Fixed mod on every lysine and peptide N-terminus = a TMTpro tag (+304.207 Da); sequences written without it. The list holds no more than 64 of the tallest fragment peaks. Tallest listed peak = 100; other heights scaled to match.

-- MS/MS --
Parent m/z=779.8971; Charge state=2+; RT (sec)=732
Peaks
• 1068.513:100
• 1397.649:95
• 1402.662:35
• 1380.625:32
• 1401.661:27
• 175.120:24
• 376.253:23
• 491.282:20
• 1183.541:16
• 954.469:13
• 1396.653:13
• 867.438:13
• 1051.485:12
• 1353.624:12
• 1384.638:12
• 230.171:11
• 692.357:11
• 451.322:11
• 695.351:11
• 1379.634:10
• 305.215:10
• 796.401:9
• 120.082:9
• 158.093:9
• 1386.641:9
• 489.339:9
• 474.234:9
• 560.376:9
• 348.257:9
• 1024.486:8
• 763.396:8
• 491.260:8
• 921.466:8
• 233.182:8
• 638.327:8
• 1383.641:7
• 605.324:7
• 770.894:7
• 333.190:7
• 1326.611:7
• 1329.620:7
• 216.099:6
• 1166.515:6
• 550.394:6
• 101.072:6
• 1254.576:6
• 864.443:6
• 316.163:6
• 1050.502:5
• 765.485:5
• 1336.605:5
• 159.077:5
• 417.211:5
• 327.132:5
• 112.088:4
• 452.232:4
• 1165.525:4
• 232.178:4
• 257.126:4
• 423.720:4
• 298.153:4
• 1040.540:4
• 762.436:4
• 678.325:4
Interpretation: ADNSATGFGTGTR - confident, 99%
Modified residues: only the fixed ones
Elemental formula: C58[13C]7H104N18[15N]2O24
Error: +5.7 ppm
Intensity explained: 39%
Bond coverage: 10 of 12
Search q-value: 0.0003
Species: Mus musculus
Precursor neutral mass: 1557.780 Da
Labelled peaks: 175.120 = y1; 333.190 = y3; 491.260 = y5; 638.327 = y6; 695.351 = y7; 796.401 = y8; 867.438 = y9; 954.469 = y10; 1183.541 = y12; 376.253 = b1; 491.282 = b2; 605.324 = b3; 692.357 = b4; 763.396 = b5; 864.443 = b6; 921.466 = b7; 158.093 = y1-NH3; 316.163 = y3-NH3; 417.211 = y4-NH3; 474.234 = y5-NH3; 678.325 = y7-NH3; 1050.502 = y11-H2O; 1051.485 = y11-NH3; 1165.525 = y12-H2O; 1166.515 = y12-NH3; 348.257 = a1; 770.894 = precursor-H2O²⁺; 159.077 = SA internal; 216.099 = GTG internal; 112.088 = immonium R-NH3; 120.082 = immonium F; 305.215 = intact tag

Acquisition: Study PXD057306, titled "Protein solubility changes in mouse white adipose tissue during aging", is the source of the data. Species: Mus musculus. Sample conditions: run type: fraction series; material: white adipose tissue; fraction: basic pH reverse phase fraction 19. Protein cleavage by trypsin. Instrument and fragmentation method: Q Exactive HF, HCD.